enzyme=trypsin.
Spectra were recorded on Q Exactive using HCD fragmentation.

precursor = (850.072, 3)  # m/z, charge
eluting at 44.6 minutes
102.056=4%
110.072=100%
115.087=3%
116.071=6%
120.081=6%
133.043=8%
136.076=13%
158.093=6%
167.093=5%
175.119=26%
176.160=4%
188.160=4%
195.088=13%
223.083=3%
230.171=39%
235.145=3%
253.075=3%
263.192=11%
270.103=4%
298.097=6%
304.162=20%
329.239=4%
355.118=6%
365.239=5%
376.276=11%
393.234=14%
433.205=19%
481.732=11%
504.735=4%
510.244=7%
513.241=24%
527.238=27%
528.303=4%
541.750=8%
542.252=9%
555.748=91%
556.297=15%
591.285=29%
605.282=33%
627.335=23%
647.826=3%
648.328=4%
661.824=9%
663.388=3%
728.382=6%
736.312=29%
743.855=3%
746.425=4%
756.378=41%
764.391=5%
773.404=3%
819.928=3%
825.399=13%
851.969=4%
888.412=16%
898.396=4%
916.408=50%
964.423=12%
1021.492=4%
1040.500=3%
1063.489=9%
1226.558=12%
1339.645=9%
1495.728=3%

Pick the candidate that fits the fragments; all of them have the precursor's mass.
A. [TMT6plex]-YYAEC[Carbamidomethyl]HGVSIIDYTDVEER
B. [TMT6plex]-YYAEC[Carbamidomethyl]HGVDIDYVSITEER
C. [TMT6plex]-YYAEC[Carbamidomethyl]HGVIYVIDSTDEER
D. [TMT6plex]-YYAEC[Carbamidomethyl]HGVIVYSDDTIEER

Answer: C
Matching b and y ions: 13 for A, 13 for B, 18 for C and 16 for D.

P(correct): 99%
Explained peaks: 110.072 is imm. H; 555.748 is b7++; 916.408 is b5; 756.378 is b4; 230.171 is tag ion; 605.282 is b8++; 736.312 is y6; 527.238 is b6++; 175.119 is y1; 627.335 is b3; 304.162 is y2; 433.205 is y3; 888.412 is a5; 556.297 is b2; 393.234 is b1; 195.088 is HG internal; 136.076 is imm. Y; 964.423 is y8; 1226.558 is y10; 661.824 is b9++; 1063.489 is y9; 1339.645 is y11; 133.043 is imm. C(cam); 728.382 is a4; 158.093 is y1-NH3; 298.097 is C[Carbamidomethyl]H internal; 355.118 is C[Carbamidomethyl]HG internal; 167.093 is HG-CO internal; 365.239 is a1; 898.396 is b5-H2O; 102.056 is imm. E; 528.303 is a2; 270.103 is C[Carbamidomethyl]H-CO internal; 1495.728 is y13